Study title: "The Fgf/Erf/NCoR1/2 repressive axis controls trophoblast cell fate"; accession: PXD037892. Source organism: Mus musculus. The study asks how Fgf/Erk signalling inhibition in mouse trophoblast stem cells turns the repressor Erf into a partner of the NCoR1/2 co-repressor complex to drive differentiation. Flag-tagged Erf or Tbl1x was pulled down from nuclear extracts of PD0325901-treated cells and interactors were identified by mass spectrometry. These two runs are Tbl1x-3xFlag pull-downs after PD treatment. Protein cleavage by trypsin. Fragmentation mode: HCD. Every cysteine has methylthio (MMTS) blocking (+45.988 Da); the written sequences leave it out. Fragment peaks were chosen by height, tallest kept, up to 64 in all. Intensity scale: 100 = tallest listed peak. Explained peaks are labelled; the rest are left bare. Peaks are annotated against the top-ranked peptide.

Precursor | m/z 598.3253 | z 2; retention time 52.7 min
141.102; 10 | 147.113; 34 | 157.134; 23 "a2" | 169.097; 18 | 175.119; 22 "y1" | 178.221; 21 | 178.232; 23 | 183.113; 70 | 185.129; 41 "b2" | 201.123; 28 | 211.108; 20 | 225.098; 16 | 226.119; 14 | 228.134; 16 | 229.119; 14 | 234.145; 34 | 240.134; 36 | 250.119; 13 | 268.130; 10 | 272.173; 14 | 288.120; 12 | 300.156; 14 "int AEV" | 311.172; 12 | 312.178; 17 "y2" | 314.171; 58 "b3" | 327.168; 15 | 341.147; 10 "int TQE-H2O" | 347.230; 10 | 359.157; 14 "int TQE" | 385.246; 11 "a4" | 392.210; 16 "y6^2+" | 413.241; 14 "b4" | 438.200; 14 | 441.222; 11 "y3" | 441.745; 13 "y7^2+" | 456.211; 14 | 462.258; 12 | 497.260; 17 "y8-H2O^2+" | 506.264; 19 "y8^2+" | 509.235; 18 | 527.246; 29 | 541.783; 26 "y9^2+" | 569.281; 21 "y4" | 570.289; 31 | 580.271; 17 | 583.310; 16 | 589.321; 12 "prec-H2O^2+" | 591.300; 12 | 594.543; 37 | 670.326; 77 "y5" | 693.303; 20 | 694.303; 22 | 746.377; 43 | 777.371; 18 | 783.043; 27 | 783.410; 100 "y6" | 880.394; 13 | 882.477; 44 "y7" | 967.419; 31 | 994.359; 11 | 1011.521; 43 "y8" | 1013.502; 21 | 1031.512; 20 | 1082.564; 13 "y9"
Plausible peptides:
- LAEVLTQEHR, 99%
PTMs: none; Matched intensity: 42%; Bond coverage: 9 of 9; Protein match: Nucleolar protein 6 (Nol6, Q8R5K4); Neutral mass: 1194.636 Da; Order not fixed by the main ion series: none